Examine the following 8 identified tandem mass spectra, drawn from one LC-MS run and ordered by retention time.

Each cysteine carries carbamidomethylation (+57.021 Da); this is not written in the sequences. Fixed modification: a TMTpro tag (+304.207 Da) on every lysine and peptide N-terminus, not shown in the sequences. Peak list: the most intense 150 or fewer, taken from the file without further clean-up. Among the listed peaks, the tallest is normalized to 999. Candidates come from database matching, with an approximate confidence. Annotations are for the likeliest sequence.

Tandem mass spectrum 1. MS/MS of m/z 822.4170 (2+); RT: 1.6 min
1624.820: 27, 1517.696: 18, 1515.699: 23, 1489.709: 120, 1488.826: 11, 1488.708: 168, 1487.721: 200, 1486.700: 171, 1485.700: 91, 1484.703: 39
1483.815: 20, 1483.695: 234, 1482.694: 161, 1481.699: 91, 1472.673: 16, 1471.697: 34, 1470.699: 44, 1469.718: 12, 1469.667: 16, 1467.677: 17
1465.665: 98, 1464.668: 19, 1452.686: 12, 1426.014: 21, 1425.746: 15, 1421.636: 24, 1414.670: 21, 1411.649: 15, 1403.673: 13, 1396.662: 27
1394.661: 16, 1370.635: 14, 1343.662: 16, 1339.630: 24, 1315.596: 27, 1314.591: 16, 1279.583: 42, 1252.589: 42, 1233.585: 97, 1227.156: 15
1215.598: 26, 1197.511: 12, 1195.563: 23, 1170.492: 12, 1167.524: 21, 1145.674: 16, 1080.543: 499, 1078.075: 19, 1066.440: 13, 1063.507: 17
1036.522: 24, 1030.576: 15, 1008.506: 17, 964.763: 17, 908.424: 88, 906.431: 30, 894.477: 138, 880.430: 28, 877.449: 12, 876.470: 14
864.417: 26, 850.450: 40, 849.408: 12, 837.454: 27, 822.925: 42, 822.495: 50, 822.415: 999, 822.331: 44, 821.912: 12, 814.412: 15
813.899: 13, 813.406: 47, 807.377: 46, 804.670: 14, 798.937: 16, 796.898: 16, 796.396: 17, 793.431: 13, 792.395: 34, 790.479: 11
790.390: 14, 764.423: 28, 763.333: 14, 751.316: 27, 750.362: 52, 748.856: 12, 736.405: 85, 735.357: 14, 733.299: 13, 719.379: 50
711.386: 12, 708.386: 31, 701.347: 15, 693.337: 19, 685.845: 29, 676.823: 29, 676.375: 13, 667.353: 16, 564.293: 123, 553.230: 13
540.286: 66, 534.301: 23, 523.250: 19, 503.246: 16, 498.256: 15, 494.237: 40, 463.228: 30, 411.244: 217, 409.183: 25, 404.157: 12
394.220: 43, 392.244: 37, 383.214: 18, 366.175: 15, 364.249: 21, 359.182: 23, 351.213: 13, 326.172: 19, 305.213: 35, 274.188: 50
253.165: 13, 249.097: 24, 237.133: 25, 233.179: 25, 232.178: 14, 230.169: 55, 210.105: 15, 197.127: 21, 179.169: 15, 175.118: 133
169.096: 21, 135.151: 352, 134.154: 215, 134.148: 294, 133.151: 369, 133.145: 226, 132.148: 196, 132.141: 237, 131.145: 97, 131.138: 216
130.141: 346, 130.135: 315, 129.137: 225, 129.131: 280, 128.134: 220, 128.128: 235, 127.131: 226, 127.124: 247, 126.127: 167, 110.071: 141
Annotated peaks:
immonium H: 110.07
reporter ion: 126.13
reporter ion: 127.12
reporter ion: 127.13
reporter ion: 128.13
reporter ion: 128.13
reporter ion: 129.13
reporter ion: 129.14
reporter ion: 130.14
reporter ion: 130.14
reporter ion: 131.14
reporter ion: 131.15
reporter ion: 132.14
reporter ion: 132.15
reporter ion: 133.15
reporter ion: 133.15
reporter ion: 134.15
reporter ion: 134.15
reporter ion: 135.15
y1: 175.12
PV internal: 197.13
HV internal: 237.13
y2: 274.19
tag ion: 305.21
a1: 364.25
VEH internal: 366.18
b1: 392.24
y3-NH3: 394.22
y3: 411.24
PVEH internal: 463.23
y4: 540.29
b3: 564.29
b11-H2O 2+: 676.82
y6-NH3: 719.38
b12 2+: 735.36
y6: 736.41
b5: 750.36
b6: 807.38
precursor-H2O 2+: 813.41
precursor 2+: 822.42
y7: 837.45
y8-H2O: 876.47
y8-NH3: 877.45
a7: 880.43
y8: 894.48
b7: 908.42
y10-NH3: 1063.51
y10: 1080.54
y11: 1195.56
b10: 1233.59
y12: 1252.59
b11: 1370.64
b12: 1469.72
Interpretation: SGDGEGTPVEHVR
Certainty: confident, 99%
Modified residues: only the fixed ones; Cleavages seen: 10 of 12

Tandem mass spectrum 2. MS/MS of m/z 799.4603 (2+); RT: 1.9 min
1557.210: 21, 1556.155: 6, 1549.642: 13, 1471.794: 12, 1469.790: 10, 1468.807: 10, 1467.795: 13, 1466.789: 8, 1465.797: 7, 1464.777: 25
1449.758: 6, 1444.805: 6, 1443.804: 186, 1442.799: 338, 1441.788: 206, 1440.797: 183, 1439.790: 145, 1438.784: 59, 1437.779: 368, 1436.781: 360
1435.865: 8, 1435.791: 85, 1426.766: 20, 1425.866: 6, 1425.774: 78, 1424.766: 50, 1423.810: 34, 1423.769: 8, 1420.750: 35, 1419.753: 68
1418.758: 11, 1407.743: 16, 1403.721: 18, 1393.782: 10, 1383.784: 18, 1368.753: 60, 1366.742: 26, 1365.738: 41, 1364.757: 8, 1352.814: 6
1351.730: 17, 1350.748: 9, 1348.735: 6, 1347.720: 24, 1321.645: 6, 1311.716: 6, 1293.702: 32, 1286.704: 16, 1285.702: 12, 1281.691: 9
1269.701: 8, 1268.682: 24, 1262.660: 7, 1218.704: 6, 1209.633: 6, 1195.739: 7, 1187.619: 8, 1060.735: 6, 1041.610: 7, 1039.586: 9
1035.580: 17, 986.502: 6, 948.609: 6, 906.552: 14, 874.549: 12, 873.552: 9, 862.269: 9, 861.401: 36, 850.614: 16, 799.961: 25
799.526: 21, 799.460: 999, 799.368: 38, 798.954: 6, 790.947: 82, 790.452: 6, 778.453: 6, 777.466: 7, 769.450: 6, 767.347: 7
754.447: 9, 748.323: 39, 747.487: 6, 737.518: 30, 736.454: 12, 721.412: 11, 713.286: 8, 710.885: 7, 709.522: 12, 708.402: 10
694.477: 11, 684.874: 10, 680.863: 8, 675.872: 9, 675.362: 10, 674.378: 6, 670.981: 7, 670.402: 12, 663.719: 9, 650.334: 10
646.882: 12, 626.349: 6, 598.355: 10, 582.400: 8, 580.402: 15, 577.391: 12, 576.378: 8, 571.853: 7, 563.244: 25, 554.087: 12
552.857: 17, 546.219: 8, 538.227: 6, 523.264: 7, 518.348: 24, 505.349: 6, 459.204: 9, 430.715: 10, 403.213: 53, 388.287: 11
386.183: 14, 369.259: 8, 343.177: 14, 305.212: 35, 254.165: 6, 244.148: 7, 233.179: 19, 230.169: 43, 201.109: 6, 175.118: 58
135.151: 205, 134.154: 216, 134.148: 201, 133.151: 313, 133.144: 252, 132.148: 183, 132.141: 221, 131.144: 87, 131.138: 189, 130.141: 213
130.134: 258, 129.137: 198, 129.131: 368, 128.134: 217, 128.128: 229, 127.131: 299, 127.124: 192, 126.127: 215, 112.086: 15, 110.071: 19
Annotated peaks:
immonium R-NH3: 112.09
reporter ion: 126.13
reporter ion: 127.12
reporter ion: 127.13
reporter ion: 128.13
reporter ion: 128.13
reporter ion: 129.13
reporter ion: 129.14
reporter ion: 130.13
reporter ion: 130.14
reporter ion: 131.14
reporter ion: 131.14
reporter ion: 132.14
reporter ion: 132.15
reporter ion: 133.14
reporter ion: 133.15
reporter ion: 134.15
reporter ion: 134.15
reporter ion: 135.15
y1: 175.12
tag ion: 305.21
y3-NH3: 386.18
y3: 403.21
b4 2+: 518.35
y4-NH3: 546.22
y4: 563.24
b5 2+: 598.36
b6 2+: 646.88
a1: 709.52
b1: 737.52
y6: 748.32
precursor-H2O 2+: 790.45
precursor-NH3 2+: 790.95
precursor 2+: 799.46
precursor 2+ isotope: 799.96
b2: 850.61
y7: 861.40
b7: 1423.81
Interpretation: KIGQCPMR
Certainty: fairly confident, 90%
Modified residues: only the fixed ones; Cleavages seen: 6 of 7

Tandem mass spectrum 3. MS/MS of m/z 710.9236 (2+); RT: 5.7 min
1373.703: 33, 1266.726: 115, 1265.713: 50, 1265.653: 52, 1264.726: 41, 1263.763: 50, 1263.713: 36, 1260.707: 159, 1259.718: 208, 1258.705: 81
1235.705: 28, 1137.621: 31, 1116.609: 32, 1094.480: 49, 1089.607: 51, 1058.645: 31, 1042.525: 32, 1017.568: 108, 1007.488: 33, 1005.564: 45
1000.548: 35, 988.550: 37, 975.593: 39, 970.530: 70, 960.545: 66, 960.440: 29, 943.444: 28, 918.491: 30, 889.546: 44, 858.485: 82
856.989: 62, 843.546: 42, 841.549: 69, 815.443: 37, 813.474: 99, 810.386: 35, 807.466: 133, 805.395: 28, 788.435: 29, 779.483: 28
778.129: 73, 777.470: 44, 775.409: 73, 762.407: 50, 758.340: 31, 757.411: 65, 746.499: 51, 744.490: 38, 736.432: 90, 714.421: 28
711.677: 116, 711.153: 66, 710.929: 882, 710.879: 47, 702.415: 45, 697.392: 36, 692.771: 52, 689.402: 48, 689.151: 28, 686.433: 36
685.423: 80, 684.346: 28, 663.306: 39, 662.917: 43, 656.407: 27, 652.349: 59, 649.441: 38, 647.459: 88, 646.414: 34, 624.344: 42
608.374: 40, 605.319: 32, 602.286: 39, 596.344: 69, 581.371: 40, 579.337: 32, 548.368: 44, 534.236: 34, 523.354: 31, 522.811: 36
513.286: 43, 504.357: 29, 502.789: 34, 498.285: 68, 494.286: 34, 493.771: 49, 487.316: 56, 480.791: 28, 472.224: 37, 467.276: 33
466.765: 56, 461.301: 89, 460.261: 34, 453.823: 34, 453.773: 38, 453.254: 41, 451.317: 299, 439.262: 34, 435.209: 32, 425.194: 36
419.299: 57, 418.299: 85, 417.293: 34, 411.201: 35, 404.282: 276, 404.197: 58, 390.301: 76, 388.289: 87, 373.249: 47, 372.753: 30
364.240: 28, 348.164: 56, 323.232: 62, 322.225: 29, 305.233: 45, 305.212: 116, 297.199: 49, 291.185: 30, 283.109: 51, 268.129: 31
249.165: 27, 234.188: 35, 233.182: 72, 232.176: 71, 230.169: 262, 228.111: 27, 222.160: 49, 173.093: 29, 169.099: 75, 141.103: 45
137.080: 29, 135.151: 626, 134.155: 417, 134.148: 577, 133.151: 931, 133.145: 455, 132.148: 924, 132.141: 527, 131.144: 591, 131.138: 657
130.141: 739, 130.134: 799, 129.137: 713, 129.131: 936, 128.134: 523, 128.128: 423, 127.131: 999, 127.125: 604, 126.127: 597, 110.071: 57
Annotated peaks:
reporter ion: 126.13
reporter ion: 127.13
reporter ion: 127.13
reporter ion: 128.13
reporter ion: 128.13
reporter ion: 129.13
reporter ion: 129.14
reporter ion: 130.13
reporter ion: 130.14
reporter ion: 131.14
reporter ion: 131.14
reporter ion: 132.14
reporter ion: 132.15
reporter ion: 133.15
reporter ion: 133.15
reporter ion: 134.15
reporter ion: 134.16
reporter ion: 135.15
tag ion: 305.21
b1: 404.28
y1: 451.32
b2: 461.30
b3: 608.37
y3: 685.42
precursor-NH3 2+: 702.42
precursor 2+: 710.93
b4: 736.43
b5: 807.47
y4: 813.47
y5: 960.55
b6: 970.53
y6-NH3: 1000.55
y6: 1017.57
Interpretation: VGFQAYK
Certainty: confident, 99%
Modified residues: only the fixed ones; Cleavages seen: 6 of 6

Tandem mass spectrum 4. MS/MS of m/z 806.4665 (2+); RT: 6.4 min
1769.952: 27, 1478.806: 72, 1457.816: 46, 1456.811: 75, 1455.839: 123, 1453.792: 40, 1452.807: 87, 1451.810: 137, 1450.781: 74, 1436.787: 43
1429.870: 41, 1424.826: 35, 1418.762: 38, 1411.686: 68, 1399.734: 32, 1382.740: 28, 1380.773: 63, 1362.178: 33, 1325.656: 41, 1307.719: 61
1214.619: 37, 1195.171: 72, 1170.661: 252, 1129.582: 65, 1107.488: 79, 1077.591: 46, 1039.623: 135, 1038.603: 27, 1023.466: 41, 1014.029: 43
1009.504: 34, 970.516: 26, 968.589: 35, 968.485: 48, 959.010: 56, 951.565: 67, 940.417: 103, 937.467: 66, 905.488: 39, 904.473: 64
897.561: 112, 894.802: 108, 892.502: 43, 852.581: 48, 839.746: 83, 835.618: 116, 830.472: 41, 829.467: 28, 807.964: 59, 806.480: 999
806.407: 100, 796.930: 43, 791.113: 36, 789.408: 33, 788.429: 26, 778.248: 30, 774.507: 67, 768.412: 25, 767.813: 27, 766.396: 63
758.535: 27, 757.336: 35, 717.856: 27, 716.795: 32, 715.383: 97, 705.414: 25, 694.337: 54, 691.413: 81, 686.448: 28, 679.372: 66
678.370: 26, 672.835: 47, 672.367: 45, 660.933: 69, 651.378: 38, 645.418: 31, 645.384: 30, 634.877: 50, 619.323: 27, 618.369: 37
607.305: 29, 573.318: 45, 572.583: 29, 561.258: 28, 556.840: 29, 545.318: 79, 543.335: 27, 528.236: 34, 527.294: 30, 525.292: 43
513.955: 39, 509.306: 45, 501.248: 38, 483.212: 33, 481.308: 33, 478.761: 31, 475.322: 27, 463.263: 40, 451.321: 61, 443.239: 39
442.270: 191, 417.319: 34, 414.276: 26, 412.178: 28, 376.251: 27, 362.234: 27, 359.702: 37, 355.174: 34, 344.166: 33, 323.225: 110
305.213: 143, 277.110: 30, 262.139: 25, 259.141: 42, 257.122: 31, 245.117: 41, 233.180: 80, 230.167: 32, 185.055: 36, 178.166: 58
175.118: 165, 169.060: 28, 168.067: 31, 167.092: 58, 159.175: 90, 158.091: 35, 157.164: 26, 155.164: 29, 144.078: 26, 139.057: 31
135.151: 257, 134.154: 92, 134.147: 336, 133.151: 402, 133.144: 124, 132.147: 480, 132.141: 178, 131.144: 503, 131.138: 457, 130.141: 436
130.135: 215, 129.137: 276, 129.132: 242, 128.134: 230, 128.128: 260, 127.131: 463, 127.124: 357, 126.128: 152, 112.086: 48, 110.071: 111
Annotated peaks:
immonium H: 110.07
immonium R-NH3: 112.09
reporter ion: 126.13
reporter ion: 127.12
reporter ion: 127.13
reporter ion: 128.13
reporter ion: 128.13
reporter ion: 129.13
reporter ion: 129.14
reporter ion: 130.14
reporter ion: 130.14
reporter ion: 131.14
reporter ion: 131.14
reporter ion: 132.14
reporter ion: 132.15
reporter ion: 133.14
reporter ion: 133.15
reporter ion: 134.15
reporter ion: 134.15
reporter ion: 135.15
y1-NH3: 158.09
y1: 175.12
y2-NH3: 259.14
tag ion: 305.21
a1: 414.28
b1: 442.27
b6 2+: 463.26
PLIGQ internal: 509.31
a2: 545.32
b2: 573.32
b4: 715.38
y8: 897.56
y9-NH3: 951.57
y9: 968.59
b7: 1038.60
y10: 1039.62
y11: 1170.66
Interpretation: HMAAPLIGQLTR
Certainty: confident, 99%
Modified residues: only the fixed ones; Cleavages seen: 7 of 11

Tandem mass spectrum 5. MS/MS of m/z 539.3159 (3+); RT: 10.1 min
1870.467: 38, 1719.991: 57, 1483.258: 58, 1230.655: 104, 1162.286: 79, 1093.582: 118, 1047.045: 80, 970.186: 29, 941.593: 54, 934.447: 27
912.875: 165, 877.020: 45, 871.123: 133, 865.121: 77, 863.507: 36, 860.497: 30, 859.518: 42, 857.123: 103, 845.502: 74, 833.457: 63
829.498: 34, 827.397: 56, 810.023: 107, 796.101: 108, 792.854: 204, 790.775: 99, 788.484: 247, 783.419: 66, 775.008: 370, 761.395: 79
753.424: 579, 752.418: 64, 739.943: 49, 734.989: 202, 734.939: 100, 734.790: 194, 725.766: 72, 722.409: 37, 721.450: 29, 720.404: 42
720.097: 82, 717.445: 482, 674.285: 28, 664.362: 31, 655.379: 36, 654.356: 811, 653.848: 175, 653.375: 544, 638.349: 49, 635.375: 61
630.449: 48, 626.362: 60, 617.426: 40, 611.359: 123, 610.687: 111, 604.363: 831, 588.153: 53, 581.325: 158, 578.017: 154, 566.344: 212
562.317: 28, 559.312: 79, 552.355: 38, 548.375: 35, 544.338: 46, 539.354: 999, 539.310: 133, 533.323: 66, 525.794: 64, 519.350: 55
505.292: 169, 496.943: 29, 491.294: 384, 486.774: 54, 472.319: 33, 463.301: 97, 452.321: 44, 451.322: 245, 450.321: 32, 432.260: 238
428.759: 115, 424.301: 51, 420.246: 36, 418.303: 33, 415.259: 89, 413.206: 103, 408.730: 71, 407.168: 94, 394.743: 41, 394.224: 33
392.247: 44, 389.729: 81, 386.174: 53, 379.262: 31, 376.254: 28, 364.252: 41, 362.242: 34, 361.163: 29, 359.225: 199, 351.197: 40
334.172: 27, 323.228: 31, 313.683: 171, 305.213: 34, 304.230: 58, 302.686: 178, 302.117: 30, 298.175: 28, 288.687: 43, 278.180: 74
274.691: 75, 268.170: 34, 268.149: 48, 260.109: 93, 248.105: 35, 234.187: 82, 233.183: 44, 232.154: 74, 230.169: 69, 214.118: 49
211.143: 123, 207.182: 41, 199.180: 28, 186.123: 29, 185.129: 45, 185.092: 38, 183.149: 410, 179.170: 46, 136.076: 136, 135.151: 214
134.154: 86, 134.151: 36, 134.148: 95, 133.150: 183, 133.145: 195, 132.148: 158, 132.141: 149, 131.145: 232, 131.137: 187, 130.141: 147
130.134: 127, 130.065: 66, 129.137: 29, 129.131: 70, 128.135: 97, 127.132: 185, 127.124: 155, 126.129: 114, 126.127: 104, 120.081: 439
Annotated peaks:
reporter ion: 126.13
reporter ion: 126.13
reporter ion: 127.12
reporter ion: 127.13
reporter ion: 128.14
reporter ion: 129.13
reporter ion: 129.14
reporter ion: 130.13
reporter ion: 130.14
reporter ion: 131.14
reporter ion: 131.15
reporter ion: 132.14
reporter ion: 132.15
reporter ion: 133.15
reporter ion: 133.15
reporter ion: 134.15
reporter ion: 134.15
reporter ion: 134.15
reporter ion: 135.15
immonium Y: 136.08
PLS internal: 298.18
tag ion: 305.21
y5 2+: 432.26
y1: 451.32
a1: 463.30
b1: 491.29
y2: 566.34
a2: 626.36
y3-H2O: 635.38
y3: 653.38
b2: 654.36
b3: 753.42
y5-H2O: 845.50
y5: 863.51
Interpretation: WYVPLSDK
Certainty: confident, 99%
Modified residues: only the fixed ones; Cleavages seen: 6 of 7

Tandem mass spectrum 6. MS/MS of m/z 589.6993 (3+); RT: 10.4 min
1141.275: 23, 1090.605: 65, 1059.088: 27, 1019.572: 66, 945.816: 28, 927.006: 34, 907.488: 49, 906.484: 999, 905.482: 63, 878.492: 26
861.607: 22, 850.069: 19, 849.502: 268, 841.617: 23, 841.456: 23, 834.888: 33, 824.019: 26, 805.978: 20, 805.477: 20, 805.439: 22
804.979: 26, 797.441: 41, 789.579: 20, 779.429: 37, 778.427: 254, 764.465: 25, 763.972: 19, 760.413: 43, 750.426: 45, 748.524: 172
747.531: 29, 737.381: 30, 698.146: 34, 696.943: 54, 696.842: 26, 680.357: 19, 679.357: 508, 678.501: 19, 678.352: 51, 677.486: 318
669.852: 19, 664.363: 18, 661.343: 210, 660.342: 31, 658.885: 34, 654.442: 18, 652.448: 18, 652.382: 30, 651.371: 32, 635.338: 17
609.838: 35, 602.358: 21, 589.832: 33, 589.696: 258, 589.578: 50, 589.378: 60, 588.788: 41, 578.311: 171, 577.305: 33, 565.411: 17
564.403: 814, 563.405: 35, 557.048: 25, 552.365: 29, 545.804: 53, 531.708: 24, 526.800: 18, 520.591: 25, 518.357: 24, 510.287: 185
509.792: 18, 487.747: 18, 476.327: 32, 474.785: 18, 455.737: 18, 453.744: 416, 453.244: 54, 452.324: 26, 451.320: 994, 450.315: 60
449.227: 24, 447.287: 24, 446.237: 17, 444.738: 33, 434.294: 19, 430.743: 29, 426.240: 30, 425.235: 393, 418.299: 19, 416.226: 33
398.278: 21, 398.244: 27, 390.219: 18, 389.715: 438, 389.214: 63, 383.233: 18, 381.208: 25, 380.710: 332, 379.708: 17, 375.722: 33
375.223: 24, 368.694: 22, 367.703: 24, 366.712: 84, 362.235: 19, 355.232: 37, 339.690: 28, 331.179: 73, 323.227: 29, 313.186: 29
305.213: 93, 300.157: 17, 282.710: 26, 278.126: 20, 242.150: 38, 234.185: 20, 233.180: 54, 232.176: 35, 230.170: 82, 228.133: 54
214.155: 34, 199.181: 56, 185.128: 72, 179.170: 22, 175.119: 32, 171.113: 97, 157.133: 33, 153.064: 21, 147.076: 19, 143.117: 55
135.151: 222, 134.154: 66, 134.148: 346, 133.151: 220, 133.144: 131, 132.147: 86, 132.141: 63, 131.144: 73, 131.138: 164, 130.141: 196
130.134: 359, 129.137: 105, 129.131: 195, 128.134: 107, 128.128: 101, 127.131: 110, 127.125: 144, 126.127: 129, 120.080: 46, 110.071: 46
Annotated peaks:
reporter ion: 126.13
reporter ion: 127.13
reporter ion: 127.13
reporter ion: 128.13
reporter ion: 128.13
reporter ion: 129.13
reporter ion: 129.14
reporter ion: 130.13
reporter ion: 130.14
reporter ion: 131.14
reporter ion: 131.14
reporter ion: 132.14
reporter ion: 132.15
reporter ion: 133.14
reporter ion: 133.15
reporter ion: 134.15
reporter ion: 134.15
reporter ion: 135.15
VA-CO internal: 143.12
LA-CO internal: 157.13
VA internal: 171.11
LA internal: 185.13
VAG internal: 228.13
AGL internal: 242.15
tag ion: 305.21
AGLA internal: 313.19
GLAL internal: 355.23
b1: 362.24
y1-NH3: 434.29
y1: 451.32
y1 isotope: 452.32
y2: 564.40
y2 isotope: 565.41
b3: 578.31
precursor 3+: 589.70
b4-H2O: 661.34
y3: 677.49
b4: 679.36
b4 isotope: 680.36
y4: 748.52
a5: 750.43
b5-H2O: 760.41
b5: 778.43
b5 isotope: 779.43
y5: 861.61
a7: 878.49
b7: 906.48
b7 isotope: 907.49
b8: 1019.57
b9: 1090.61
Interpretation: GTDTVAGLALIK
Certainty: confident, 99%
Modified residues: only the fixed ones; Cleavages seen: 9 of 11

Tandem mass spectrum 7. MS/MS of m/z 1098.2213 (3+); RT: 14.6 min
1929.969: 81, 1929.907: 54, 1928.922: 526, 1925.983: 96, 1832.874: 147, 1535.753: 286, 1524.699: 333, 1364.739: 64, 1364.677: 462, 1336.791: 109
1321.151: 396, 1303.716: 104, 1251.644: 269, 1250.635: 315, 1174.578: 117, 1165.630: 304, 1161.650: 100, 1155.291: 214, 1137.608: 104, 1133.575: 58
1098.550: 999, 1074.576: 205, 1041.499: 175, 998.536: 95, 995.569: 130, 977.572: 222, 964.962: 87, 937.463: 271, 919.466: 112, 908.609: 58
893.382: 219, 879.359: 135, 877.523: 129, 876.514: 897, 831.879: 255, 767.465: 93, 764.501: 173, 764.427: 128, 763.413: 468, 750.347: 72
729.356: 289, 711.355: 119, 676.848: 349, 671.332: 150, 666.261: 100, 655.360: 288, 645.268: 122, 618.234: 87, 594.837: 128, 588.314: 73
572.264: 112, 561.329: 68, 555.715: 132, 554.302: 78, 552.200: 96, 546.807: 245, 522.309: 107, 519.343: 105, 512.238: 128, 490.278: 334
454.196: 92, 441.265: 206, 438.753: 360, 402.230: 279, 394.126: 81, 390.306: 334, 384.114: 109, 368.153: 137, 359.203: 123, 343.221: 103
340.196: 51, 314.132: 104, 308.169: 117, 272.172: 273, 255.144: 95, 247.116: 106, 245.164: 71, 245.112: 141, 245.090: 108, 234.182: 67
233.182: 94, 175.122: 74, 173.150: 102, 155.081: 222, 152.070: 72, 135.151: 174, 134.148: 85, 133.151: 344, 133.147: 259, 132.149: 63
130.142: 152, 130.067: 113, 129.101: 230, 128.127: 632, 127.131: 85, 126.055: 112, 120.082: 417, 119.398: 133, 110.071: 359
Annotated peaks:
immonium H: 110.07
immonium F: 120.08
reporter ion: 127.13
reporter ion: 128.13
reporter ion: 130.14
reporter ion: 132.15
reporter ion: 133.15
reporter ion: 133.15
reporter ion: 134.15
reporter ion: 135.15
y1: 175.12
y2-NH3: 255.14
y2: 272.17
GIH internal: 308.17
a1: 390.31
y4: 490.28
y9-NH3 2+: 512.24
b2: 519.34
b4: 763.41
b5: 876.51
b5 isotope: 877.52
y17 2+: 964.96
b7: 1137.61
y11: 1250.64
y11 isotope: 1251.64
y12: 1364.68
b9: 1364.74
y13: 1524.70
y17: 1928.92
Interpretation: LTEDLFNQVPGIHCNPLQGAMYAFPR
Certainty: fairly confident, 90%
Modified residues: only the fixed ones; Cleavages seen: 11 of 25

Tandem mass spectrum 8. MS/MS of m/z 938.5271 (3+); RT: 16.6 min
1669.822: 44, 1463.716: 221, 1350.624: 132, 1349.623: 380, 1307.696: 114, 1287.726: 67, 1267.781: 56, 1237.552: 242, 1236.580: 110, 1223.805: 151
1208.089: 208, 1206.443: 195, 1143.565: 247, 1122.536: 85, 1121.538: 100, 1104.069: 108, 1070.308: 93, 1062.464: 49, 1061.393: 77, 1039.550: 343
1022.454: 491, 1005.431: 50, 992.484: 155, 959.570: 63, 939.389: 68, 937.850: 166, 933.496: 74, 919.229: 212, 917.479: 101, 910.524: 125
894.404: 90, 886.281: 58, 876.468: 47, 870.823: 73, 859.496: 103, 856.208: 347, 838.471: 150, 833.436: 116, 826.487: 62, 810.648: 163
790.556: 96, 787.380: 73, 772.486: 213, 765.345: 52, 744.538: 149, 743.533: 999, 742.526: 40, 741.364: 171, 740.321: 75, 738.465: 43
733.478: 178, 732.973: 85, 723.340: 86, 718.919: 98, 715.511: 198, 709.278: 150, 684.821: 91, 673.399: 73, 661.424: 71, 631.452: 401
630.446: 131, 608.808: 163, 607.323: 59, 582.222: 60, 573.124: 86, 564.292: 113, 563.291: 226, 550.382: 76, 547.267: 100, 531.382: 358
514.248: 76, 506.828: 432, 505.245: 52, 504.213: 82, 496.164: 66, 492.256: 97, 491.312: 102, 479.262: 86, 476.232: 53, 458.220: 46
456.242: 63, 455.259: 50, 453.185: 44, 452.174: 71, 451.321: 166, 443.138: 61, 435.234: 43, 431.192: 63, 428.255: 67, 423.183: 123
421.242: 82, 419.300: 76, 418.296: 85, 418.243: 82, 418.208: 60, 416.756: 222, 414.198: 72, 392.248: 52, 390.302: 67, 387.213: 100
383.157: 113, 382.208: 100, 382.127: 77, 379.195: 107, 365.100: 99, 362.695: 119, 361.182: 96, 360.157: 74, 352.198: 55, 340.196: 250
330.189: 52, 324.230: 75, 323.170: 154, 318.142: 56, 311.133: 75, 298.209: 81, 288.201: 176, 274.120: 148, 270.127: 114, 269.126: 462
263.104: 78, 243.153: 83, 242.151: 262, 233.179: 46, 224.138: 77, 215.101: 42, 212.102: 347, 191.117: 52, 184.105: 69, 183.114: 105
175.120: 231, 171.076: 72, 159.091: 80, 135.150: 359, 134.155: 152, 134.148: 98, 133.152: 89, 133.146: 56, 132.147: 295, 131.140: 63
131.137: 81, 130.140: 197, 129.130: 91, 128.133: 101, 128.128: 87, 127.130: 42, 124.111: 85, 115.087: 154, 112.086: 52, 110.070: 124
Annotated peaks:
immonium R-NH3: 112.09
reporter ion: 127.13
reporter ion: 128.13
reporter ion: 128.13
reporter ion: 129.13
reporter ion: 130.14
reporter ion: 131.14
reporter ion: 131.14
reporter ion: 132.15
reporter ion: 133.15
reporter ion: 133.15
reporter ion: 134.15
reporter ion: 134.16
reporter ion: 135.15
y1: 175.12
PNG internal: 269.13
PNG internal isotope: 270.13
GPY internal: 318.14
LPNG internal: 382.21
a1: 390.30
y3-NH3: 418.21
b1: 418.30
y3: 435.23
LDVQ internal: 456.24
y4: 492.26
b2: 531.38
y5: 563.29
y5 isotope: 564.29
b3: 630.45
y13-NH3 2+: 723.34
b4: 743.53
b4 isotope: 744.54
y7: 765.35
y14-NH3 2+: 787.38
y8: 894.40
y9-NH3: 1005.43
y9: 1022.45
y10: 1121.54
y10 isotope: 1122.54
b9: 1223.81
y12: 1349.62
y12 isotope: 1350.62
Interpretation: LIVLPNGVLQILDVQESDAGPYR
Certainty: confident, 99%
Modified residues: only the fixed ones; Cleavages seen: 14 of 22

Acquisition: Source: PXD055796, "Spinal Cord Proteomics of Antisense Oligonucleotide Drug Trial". Origin (species): Homo sapiens. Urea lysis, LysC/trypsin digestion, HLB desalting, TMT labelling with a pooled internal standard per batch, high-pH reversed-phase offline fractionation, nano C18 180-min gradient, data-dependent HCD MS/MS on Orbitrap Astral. Recorded for this sample: run type: fraction series; material: spinal cord tissue; extract: high-pH reversed-phase peptide fraction; fraction: 23. Proteins were proteolysed with trypsin. The fragmentation method was HCD, and the measurements were made on Orbitrap Astral.